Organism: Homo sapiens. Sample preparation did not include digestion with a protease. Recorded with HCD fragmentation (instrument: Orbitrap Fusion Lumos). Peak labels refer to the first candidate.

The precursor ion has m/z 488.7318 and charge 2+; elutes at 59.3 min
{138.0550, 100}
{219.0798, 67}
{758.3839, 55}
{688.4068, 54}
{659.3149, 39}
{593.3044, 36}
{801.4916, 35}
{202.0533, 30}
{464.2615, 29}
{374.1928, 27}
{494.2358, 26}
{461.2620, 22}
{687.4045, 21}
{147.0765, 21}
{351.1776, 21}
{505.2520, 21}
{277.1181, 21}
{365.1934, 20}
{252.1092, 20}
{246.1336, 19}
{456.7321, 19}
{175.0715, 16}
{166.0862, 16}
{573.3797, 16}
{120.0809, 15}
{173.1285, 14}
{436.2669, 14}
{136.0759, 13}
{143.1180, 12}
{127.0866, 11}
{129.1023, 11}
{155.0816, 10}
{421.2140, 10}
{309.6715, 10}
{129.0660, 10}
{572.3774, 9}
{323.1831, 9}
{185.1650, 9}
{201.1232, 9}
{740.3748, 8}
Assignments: 166.09 -> y1 +F, 659.31 -> y6, 758.38 -> y7 +V, 219.08 -> b2 +AM[Oxidation], 277.12 -> y2-18, 740.37 -> y7-18, 155.08 -> b2-64, 505.25 -> b6-64, 456.73 -> parent-64^2, 252.11 -> GGH internal, 351.18 -> VGGH internal, 365.19 -> GGHL internal, 120.08 -> immonium F
Best candidate: AM[Oxidation]VGGHLEF, probability 90%
Mods: oxidation on M2
Formula: C43H65N11O13S
Theoretical neutral mass: 975.4484 Da
Share of listed intensity explained: 36%
Bond coverage: 3 of 8
Order not shown by the fragments: A1-M2, G4-E8